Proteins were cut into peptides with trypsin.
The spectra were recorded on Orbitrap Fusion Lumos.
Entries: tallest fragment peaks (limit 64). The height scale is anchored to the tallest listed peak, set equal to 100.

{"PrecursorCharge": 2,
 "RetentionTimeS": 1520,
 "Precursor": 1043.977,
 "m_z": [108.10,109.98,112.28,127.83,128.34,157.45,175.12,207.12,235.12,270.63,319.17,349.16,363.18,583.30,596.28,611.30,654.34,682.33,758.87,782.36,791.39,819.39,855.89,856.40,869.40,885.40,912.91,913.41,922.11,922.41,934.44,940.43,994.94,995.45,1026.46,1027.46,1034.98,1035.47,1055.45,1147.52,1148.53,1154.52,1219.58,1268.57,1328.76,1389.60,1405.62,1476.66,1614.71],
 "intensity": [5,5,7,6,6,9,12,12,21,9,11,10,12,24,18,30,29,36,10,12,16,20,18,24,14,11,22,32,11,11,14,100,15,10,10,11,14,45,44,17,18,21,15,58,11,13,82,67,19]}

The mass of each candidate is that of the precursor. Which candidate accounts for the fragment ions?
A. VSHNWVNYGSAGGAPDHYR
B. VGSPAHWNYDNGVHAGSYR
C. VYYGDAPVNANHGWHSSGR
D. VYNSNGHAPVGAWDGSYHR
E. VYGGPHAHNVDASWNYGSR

Which one? E, VYGGPHAHNVDASWNYGSR. The matched b and y ions number 1 for A, 2 for B, 3 for C, 5 for D and 18 for E.

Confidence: confident, 99%
Fragment matches:
| m/z | ion |
|---|---|
| 940.43 | y8 |
| 1405.62 | y12 |
| 1476.66 | y13 |
| 1268.57 | y11 |
| 1035.47 | precursor-NH3^2+ |
| 1055.45 | y9 |
| 682.33 | b7 |
| 913.41 | b17^2+ |
| 611.30 | b6 |
| 654.34 | a7 |
| 856.40 | y15^2+ M+1 |
| 583.30 | a6 |
| 912.91 | y17^2+ |
| 1154.52 | y10 |
| 235.12 | PH internal |
| 819.39 | b8 |
| 596.28 | y5 |
| 855.89 | y15^2+ |
| 1148.53 | b11 M+1 |
| 1147.52 | b11 |
| 791.39 | a8 |
| 1034.98 | precursor-H2O^2+ |
| 869.40 | y7 |
| 207.12 | PH-CO internal |
| 175.12 | y1 |
| 782.36 | y6 |
| 363.18 | GPHA internal |
| 922.41 | y8-H2O |
| 319.17 | y3 |
| 349.16 | GGPH internal |